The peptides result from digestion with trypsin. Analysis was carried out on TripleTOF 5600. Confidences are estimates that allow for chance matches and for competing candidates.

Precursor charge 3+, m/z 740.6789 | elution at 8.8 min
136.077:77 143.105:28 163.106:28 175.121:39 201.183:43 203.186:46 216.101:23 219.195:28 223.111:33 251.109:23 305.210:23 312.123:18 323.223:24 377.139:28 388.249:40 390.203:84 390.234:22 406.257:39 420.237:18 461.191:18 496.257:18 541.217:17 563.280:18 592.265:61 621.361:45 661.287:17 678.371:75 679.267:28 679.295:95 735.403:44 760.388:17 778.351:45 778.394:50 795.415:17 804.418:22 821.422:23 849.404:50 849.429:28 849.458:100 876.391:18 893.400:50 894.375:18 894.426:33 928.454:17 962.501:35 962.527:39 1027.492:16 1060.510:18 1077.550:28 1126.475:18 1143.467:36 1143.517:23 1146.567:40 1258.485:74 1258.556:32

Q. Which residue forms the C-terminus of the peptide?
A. Arginine, i.e. R.

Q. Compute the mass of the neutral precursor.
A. 2219.015 Da [(m/z − 1.00728) × 3].

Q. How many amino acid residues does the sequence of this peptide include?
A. 18 amino acid residues.

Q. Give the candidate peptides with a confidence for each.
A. (itraq8)-TNTGGNIDSYDVSSDSQR
Estimated confidence: 0.99

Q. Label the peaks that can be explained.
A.
175.12 → y1
390.20 → y3
592.27 → y5
679.30 → y6
893.40 → y8
406.26 → b1
621.36 → b3
678.37 → b4
735.40 → b5
849.43 → b6
962.53 → b7
1077.55 → b8
661.29 → y6-H2O
1126.48 → y10-NH3
1060.51 → b8-NH3
1146.57 → b9-H2O
136.08 → immonium Y
305.21 → intact tag

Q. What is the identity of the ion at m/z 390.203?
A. The peak at m/z 390.203 is the ion y3, which here means the last 3 residues (SQR), charge 1+.